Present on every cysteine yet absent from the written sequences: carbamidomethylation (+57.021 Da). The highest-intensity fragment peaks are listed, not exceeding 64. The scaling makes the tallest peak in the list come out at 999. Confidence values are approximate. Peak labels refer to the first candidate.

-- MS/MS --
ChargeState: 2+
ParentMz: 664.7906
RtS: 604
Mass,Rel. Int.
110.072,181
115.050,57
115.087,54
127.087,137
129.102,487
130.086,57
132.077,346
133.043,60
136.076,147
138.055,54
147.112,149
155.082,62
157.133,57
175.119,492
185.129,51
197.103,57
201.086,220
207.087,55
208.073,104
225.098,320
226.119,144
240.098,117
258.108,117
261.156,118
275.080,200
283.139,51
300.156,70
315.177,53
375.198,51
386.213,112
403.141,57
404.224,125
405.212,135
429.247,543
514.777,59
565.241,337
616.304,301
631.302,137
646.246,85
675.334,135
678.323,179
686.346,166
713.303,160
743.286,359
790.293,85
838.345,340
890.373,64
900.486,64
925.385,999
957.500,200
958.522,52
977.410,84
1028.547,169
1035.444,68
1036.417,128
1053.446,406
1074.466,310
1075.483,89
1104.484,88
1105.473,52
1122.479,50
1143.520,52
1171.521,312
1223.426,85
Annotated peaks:
147.112,y1 +K
1104.484,y9
225.098,b2 +SH
790.293,b7
129.102,y1-H2O
130.086,y1-NH3
207.087,b2-H2O
197.103,a2
110.072,imm. H
136.076,imm. Y
Sequences that fit:
#1 SHSDAEYYQTK - 0.90
Chemical formula: C57H81N15O22 | Calculated monoisotopic mass: 1327.5681 Da | Precursor mass error: -1.1 ppm | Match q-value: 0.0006 | Organism: Apis mellifera

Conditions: Material from Apis mellifera was analysed. Digestion protease: trypsin. For these measurements the instrument was Q Exactive.